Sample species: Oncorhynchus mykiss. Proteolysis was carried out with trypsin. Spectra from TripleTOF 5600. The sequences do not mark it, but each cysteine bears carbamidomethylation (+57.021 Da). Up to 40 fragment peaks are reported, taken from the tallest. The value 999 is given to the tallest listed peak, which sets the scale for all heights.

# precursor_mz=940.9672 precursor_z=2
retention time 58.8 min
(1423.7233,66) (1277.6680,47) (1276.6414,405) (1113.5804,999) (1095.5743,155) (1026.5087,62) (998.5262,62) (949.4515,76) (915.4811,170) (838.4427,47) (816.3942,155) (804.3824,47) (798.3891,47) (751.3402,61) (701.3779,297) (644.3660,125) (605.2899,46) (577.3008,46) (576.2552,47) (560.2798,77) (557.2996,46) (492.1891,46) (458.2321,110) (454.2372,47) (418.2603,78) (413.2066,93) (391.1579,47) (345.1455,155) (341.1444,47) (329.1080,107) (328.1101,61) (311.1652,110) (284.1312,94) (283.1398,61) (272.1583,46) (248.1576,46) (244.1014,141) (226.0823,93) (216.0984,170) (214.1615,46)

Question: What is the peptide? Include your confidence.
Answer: ITNEFYPTVDGPEGLTK
ID confidence: 99%
Other candidates: none found

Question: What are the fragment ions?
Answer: 216.0984 int. TN, 248.1576 y2, 272.1583 int. GLT, 311.1652 b3-18, 341.1444 int. GPEG, 413.2066 int. PTVD, 418.2603 y4, 458.2321 b4, 557.2996 y11(2+), 577.3008 a5, 605.2899 b5, 644.3660 y6, 701.3779 y7, 751.3402 b6-17, 798.3891 y8-18, 816.3942 y8, 915.4811 y9, 998.5262 y10-18, 1095.5743 y11-18, 1113.5804 y11, 1276.6414 y12, 1423.7233 y13

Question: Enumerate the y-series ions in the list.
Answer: y2, y4, y6, y7, y8, y9, y11, y12 and y13.

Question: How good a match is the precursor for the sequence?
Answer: From the calculated m/z, 940.9675, an error of -0.3 ppm follows.